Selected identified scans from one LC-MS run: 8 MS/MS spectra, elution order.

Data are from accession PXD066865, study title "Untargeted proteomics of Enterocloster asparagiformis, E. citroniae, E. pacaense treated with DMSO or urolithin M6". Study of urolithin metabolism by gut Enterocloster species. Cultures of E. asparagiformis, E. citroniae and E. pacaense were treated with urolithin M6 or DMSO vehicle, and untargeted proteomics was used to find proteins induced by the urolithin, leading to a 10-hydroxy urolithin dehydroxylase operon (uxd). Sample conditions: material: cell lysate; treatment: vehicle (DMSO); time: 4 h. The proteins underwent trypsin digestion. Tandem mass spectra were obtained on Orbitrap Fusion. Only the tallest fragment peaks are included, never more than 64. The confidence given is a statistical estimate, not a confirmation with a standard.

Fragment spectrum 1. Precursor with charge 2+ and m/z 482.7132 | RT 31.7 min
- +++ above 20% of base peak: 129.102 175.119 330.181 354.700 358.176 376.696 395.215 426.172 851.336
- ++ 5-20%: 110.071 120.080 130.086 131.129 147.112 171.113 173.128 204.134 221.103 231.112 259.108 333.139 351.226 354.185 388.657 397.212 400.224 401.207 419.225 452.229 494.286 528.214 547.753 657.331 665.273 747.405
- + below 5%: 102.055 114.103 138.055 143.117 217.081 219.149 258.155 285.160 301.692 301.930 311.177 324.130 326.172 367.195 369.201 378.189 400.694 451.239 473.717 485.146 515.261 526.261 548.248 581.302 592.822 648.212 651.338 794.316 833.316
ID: IGEHC[+58.0055]YGK
Confidence: high, 90%
Fragment matches:
102.055 → imm(E)
110.071 → imm(H)
129.102 → y(1)-H2O
130.086 → y(1)-NH3
143.117 → a(2)
147.112 → y(1)
171.113 → b(2)
204.134 → y(2)
324.130 → GEH internal
333.139 → y(5)²⁺
367.195 → y(3)
388.657 → y(6)-H2O²⁺
426.172 → y(7)²⁺
485.146 → GEHC[+58.0055] internal
528.214 → y(4)
665.273 → y(5)
794.316 → y(6)
833.316 → y(7)-H2O
851.336 → y(7)

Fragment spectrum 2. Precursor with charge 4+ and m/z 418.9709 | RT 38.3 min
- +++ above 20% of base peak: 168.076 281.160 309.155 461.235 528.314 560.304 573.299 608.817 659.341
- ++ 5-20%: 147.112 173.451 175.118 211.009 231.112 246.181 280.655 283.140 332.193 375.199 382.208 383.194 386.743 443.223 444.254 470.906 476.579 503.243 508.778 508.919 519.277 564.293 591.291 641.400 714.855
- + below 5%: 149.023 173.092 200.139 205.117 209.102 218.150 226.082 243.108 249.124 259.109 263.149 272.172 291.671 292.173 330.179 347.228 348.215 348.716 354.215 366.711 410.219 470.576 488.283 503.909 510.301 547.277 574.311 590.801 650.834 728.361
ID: INQTAEEDRKLAER
Confidence: very high, 99%
Matched intensity: 23%; Order not shown by the fragments: I1-Q3, R9-K10, A12-E13
Fragment matches:
175.118 → y(1)
200.139 → a(2)
375.199 → y(3)
386.743 → y(6)²⁺
444.254 → y(7)²⁺
488.283 → y(4)
508.778 → y(8)²⁺
564.293 → y(9)-H2O²⁺
573.299 → y(9)²⁺
608.817 → y(10)²⁺
650.834 → y(11)-NH3²⁺
659.341 → y(11)²⁺
714.855 → y(12)-NH3²⁺

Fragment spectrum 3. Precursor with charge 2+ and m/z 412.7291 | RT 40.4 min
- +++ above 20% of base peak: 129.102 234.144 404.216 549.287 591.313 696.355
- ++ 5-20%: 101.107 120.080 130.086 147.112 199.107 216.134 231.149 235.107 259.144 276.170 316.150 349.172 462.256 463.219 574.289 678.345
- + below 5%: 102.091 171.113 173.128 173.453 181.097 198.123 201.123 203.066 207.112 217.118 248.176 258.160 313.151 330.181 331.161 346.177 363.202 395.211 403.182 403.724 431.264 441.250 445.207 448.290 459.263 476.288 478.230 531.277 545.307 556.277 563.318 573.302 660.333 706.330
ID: KFSLDSK
Confidence: very high, 99%
Matched intensity: 91%; Order not shown by the fragments: none
Fragment matches:
101.107 → a(1)
120.080 → imm(F)
129.102 → y(1)-H2O
130.086 → y(1)-NH3
147.112 → y(1)
173.128 → SL-CO internal
201.123 → SL internal
203.066 → DS internal
207.112 → FS-CO internal
216.134 → y(2)-H2O
217.118 → y(2)-NH3
234.144 → y(2)
235.107 → FS internal
248.176 → a(2)
258.160 → b(2)-H2O
259.144 → b(2)-NH3
276.170 → b(2)
316.150 → SLD internal
331.161 → y(3)-H2O
346.177 → b(3)-NH3
349.172 → y(3)
363.202 → b(3)
403.182 → SLDS internal
403.724 → p-H2O²⁺
404.216 → p-NH3²⁺
448.290 → a(4)
459.263 → b(4)-NH3
462.256 → y(4)
463.219 → FSLD internal
476.288 → b(4)
531.277 → y(5)-H2O
549.287 → y(5)
563.318 → a(5)
573.302 → b(5)-H2O
574.289 → b(5)-NH3
591.313 → b(5)
660.333 → b(6)-H2O
678.345 → b(6)
696.355 → y(6)

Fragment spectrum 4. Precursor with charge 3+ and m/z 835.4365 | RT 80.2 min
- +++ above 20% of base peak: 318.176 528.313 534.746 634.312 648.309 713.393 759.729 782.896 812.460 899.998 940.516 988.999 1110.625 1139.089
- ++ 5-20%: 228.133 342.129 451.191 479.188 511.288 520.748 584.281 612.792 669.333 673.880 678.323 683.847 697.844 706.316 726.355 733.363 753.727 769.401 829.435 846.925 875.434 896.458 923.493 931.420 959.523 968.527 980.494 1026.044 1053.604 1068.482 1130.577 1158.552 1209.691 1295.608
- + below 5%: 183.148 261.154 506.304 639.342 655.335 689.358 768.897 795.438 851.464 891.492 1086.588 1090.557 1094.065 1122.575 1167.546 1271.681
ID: GGIPEDHPLNAGHVGIQVGQPIGNK
Confidence: very high, 99%
Matched intensity: 79%; Order not shown by the fragments: G1-I3, L9-G12, G19-Q20, P21-I22, N24-K25
Fragment matches:
228.133 → b(3)
261.154 → y(2)
318.176 → y(3)
342.129 → PED internal
479.188 → PEDH internal
511.288 → y(5)-NH3
528.313 → y(5)
639.342 → y(6)-NH3
648.309 → b(13)²⁺
673.880 → y(13)²⁺
678.323 → a(7)
697.844 → b(14)²⁺
706.316 → b(7)
713.393 → y(7)
726.355 → b(15)²⁺
759.729 → y(22)³⁺
782.896 → b(16)²⁺
795.438 → y(8)-NH3
812.460 → y(8)
829.435 → p-H2O³⁺
846.925 → b(17)²⁺
851.464 → y(17)²⁺
891.492 → y(18)-NH3²⁺
896.458 → b(18)²⁺
899.998 → y(18)²⁺
923.493 → y(9)-NH3
940.516 → y(9)
968.527 → y(19)²⁺
980.494 → b(20)-NH3²⁺
988.999 → b(20)²⁺
1026.044 → y(20)²⁺
1053.604 → y(10)
1090.557 → y(21)²⁺
1094.065 → b(22)²⁺
1110.625 → y(11)
1122.575 → b(23)²⁺
1130.577 → y(22)-NH3²⁺
1139.089 → y(22)²⁺
1158.552 → b(12)
1209.691 → y(12)
1295.608 → b(13)

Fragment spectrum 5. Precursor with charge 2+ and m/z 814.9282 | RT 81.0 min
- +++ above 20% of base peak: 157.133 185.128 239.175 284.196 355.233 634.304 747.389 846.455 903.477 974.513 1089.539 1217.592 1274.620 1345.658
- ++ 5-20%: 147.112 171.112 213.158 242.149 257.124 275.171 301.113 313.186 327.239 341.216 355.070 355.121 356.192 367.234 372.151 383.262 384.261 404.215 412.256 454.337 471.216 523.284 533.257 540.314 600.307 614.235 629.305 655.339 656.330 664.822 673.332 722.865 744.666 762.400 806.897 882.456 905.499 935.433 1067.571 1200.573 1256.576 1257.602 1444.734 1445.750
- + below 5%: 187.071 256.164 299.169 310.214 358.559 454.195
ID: ALVAGQDAGVLTEEGAK
Confidence: very high, 99%
Matched intensity: 86%; Order not shown by the fragments: A1-L2, G15-A16
Fragment matches:
147.112 → y(1)
157.133 → a(2)
171.112 → VA internal
185.128 → b(2)
187.071 → DA internal
213.158 → LV internal
257.124 → AGQ internal
275.171 → y(3)
284.196 → b(3)
301.113 → GQD internal
327.239 → a(4)
341.216 → LVAG internal
355.233 → b(4)
356.192 → VAGQ internal
372.151 → AGQD internal
384.261 → a(5)
404.215 → y(4)
412.256 → b(5)
523.284 → b(6)-NH3
533.257 → y(5)
540.314 → b(6)
629.305 → y(13)-NH3²⁺
634.304 → y(6)
655.339 → b(7)
664.822 → y(14)-NH3²⁺
673.332 → y(14)²⁺
722.865 → y(15)²⁺
747.389 → y(7)
846.455 → y(8)
903.477 → y(9)
974.513 → y(10)
1089.539 → y(11)
1200.573 → y(12)-NH3
1217.592 → y(12)
1257.602 → y(13)-NH3
1274.620 → y(13)
1345.658 → y(14)
1444.734 → y(15)

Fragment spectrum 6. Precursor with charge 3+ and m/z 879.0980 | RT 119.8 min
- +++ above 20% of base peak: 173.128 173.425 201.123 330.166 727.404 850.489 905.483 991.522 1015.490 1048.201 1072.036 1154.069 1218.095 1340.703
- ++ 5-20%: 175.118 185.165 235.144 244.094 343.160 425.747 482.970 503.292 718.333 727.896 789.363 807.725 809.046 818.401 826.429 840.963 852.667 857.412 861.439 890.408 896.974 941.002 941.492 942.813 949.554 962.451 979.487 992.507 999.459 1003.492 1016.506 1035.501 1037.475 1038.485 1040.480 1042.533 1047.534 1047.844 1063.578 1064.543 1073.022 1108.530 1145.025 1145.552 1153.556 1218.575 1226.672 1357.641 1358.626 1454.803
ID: SLEYC[+58.0055]TAENILNYNVPLHAGTVR
Confidence: high, 90%
Fragment matches:
173.128 → a(2)
175.118 → y(1)
201.123 → b(2)
244.094 → EN internal
330.166 → b(3)
425.747 → y(8)²⁺
503.292 → y(5)
727.404 → y(13)²⁺
840.963 → y(15)²⁺
850.489 → y(8)
896.974 → y(16)-NH3²⁺
905.483 → y(16)²⁺
941.002 → y(17)²⁺
949.554 → y(9)
991.522 → y(18)²⁺
1072.036 → y(19)²⁺
1153.556 → y(20)²⁺
1218.095 → y(21)²⁺
1226.672 → y(11)
1340.703 → y(12)

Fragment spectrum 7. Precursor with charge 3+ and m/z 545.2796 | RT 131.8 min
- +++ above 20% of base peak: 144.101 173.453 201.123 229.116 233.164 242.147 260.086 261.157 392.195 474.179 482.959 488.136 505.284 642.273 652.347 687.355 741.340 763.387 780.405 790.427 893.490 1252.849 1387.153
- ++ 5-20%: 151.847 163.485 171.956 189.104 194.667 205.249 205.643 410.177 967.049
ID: SGDVDPAVLQFIMNK
Confidence: very high, 99%
Matched intensity: 57%; Order not shown by the fragments: S1-D3, V4-D5, P6-A7, N14-K15
Fragment matches:
260.086 → b(3)
261.157 → y(2)
392.195 → y(3)
474.179 → b(5)
505.284 → y(4)
642.273 → b(7)
652.347 → y(5)
741.340 → b(8)
763.387 → y(6)-NH3
780.405 → y(6)
893.490 → y(7)

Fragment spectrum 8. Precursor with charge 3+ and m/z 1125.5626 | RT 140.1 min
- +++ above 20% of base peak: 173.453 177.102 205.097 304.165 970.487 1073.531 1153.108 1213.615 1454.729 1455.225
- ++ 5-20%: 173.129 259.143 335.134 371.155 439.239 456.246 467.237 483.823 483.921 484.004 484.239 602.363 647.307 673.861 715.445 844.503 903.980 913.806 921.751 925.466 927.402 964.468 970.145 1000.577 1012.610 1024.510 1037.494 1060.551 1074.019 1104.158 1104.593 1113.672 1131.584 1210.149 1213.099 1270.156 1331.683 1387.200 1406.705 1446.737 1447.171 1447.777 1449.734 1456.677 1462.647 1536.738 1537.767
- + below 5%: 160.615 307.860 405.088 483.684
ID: GFVYPGSEIYGGLANTWDYGNLGVELKNNVK
Confidence: high, 90%
Matched intensity: 35%; Order not shown by the fragments: G1-F2, P5-I9, G11-N15, T16-D18, Y19-N21, G23-V24, K27-K31
Fragment matches:
177.102 → a(2)
205.097 → b(2)
304.165 → b(3)
335.134 → YGN internal
371.155 → PGSE internal
467.237 → b(4)
484.239 → PGSEI internal
602.363 → y(5)
647.307 → PGSEIY internal
715.445 → y(6)
844.503 → y(7)
925.466 → y(16)²⁺
1000.577 → y(9)
1024.510 → y(28)³⁺
1113.672 → y(10)
1131.584 → y(21)²⁺
1213.099 → y(22)²⁺
1447.777 → y(13)
1454.729 → y(27)²⁺